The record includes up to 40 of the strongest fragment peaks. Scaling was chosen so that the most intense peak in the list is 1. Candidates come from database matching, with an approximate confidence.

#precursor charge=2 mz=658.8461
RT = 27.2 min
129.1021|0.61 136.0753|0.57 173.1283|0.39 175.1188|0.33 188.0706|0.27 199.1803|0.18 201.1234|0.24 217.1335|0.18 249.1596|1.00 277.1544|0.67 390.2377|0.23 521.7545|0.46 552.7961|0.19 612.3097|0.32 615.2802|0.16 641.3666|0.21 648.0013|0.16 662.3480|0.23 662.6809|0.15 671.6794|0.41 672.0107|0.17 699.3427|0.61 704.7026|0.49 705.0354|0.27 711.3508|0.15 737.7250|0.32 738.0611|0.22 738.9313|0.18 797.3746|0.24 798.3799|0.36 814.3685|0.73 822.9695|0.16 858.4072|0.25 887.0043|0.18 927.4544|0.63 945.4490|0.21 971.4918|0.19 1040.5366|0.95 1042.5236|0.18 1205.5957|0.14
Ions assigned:
| m/z | ion |
|---|---|
| 175.1188 | y1 |
| 612.3097 | y5 |
| 699.3427 | y6 |
| 814.3685 | y7 |
| 927.4544 | y8 |
| 1040.5366 | y9 |
| 277.1544 | b2 |
| 390.2377 | b3 |
| 249.1596 | a2 |
| 136.0753 | imm Y |
Candidates:
  YILLDSPQPDR | 99%
Explained intensity: 45% | Cleavages seen: 6 of 10 | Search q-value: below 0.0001 | Protein match: TraB/GumN family protein (Amuc_1419, B2UKW9) | Position in protein: 45-55 | Taxon: Akkermansia muciniphila | Measured neutral mass: 1315.678 Da | Order taken from the database: Y1-I2, P7-D10

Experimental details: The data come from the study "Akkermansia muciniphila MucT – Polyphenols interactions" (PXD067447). Sampled organism(s): Akkermansia muciniphila ATCC BAA-835. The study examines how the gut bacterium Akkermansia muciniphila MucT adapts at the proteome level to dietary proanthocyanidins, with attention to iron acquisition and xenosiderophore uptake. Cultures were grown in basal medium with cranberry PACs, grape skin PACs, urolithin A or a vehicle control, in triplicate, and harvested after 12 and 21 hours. Conditions of this sample: strain: MucT (ATCC BAA-835); material: cells; medium: basal medium; treatment: vehicle control; time: 12 h. Digestion enzyme: trypsin. Run on Orbitrap Exploris 480, fragmented with HCD.